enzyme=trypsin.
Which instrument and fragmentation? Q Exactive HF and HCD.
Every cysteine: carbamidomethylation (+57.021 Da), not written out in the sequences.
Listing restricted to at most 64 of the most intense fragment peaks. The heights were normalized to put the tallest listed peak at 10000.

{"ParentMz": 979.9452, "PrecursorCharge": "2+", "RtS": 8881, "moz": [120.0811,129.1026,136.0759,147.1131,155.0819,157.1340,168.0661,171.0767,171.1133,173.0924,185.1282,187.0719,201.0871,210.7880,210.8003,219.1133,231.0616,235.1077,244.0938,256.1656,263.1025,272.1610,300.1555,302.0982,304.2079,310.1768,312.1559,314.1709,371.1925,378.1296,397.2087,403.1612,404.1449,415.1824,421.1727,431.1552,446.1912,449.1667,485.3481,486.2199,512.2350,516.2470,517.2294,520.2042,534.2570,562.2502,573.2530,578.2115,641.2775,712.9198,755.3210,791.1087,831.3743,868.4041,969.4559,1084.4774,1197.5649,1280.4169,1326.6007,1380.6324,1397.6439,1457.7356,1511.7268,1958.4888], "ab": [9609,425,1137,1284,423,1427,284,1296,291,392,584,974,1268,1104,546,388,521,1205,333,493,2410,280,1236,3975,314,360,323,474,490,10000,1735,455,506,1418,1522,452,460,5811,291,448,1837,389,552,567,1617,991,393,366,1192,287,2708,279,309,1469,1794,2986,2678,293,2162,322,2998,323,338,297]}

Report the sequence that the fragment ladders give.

The precursor at m/z 979.9452 with charge 2+ has a neutral mass of 1957.876 Da.

y ladder, read from the C-terminal end, beginning with water plus a proton (19.018):
y1 147.1131: +128.0953 = K
y2 310.1768: +163.0637 = Y
y3 397.2087: +87.0319 = S
y4 512.2350: +115.0263 = D
y5 641.2775: +129.0425 = E
y6 755.3210: +114.0435 = N
y7 868.4041: +113.0831 = L/I
y8 969.4559: +101.0518 = T
y9 1084.4774: +115.0215 = D
y10 1197.5649: +113.0875 = L/I
y11 1326.6007: +129.0358 = E
y12 1397.6439: +71.0432 = A
Subtracting the last y ion from MH+: 561.24 = a gap that this step does not resolve

b series from the N-terminal end, starting value H+ (1.007):
b2 263.1025: +262.0952 = a mass that would fit D + F, or M + M
b3 378.1296: +115.0271 = D
b4 449.1667: +71.0371 = A
b5 562.2502: +113.0835 = L/I

Together the steps give <gap 262.0952>DALAELDTLNEDSYK, with each open stretch written as its mass. Any L could be I.

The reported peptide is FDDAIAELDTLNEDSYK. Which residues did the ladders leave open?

FD accounts for the 262.0952 gap (calc. 262.095).
Whole peptide: calculated 1957.879 Da, measured 1957.876.

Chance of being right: 99%
Fragment assignments:
120.0811 → immonium F
129.1026 → y1-18
136.0759 → immonium Y
147.1131 → y1
157.1340 → int. AI-28
173.0924 → int. AE-28
185.1282 → int. AI
187.0719 → int. DA
201.0871 → int. AE
231.0616 → int. DD
235.1077 → a2
244.0938 → int. NE
256.1656 → int. AIA
263.1025 → b2
300.1555 → int. DAI
302.0982 → int. DDA
310.1768 → y2
314.1709 → int. IAE
371.1925 → int. DAIA
378.1296 → b3
397.2087 → y3
415.1824 → int. DDAI
421.1727 → a4
431.1552 → b4-18
449.1667 → b4
512.2350 → y4
534.2570 → a5
562.2502 → b5
641.2775 → y5
755.3210 → y6
868.4041 → y7
969.4559 → y8
1084.4774 → y9
1197.5649 → y10
1326.6007 → y11
1397.6439 → y12